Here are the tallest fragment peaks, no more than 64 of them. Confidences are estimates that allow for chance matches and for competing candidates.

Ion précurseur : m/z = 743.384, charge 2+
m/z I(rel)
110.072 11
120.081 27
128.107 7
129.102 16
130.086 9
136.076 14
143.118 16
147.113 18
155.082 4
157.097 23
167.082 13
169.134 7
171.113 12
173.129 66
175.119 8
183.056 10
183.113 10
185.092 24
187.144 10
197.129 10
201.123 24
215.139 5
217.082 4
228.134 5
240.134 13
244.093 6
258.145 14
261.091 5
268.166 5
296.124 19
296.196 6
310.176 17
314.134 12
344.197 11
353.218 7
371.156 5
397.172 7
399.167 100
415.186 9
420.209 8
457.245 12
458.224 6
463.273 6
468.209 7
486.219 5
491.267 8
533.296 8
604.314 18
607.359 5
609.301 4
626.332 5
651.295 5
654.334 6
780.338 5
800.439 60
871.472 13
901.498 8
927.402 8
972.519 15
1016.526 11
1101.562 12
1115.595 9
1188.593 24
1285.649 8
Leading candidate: SLPSETAPVFFYK
Match probability: 99%
Mods: none
Matched intensity: 60%
Fragment ions: 147.113 [y1 +K], 310.176 [y2 +Y], 457.245 [y3 +F], 604.314 [y4 +F], 800.439 [y6 +PV], 871.472 [y7 +A], 972.519 [y8 +T], 1101.562 [y9 +E], 1188.593 [y10 +S], 1285.649 [y11 +P], 201.123 [b2 +SL], 129.102 [y1-H2O], 130.086 [y1-NH3], 183.113 [b2-H2O], 173.129 [a2], 157.097 [int PS-CO], 167.082 [int PS-H2O], 169.134 [int PV-CO], 185.092 [int PS], 197.129 [int PV], 217.082 [int SE], 268.166 [int APV], 296.124 [int PSE-H2O], 314.134 [int PSE], 344.197 [int PVF], 415.186 [int PSET], 486.219 [int PSETA], 491.267 [int PVFF], 654.334 [int PVFFY], 120.081 [Imm-F], 136.076 [Imm-Y]

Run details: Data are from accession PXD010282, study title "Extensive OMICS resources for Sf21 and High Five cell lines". The study's record names Spodoptera frugiperda and Trichoplusia ni. Conditions of this sample: strain: Sf21; material: cells; extract: tryptic peptides, high pH reversed-phase prefractionated; method: MaxQuant Andromeda peak list, HCD FTMS. The digesting enzyme was trypsin. Where isotope peaks gave a fragment's charge, it was converted to its singly charged m/z.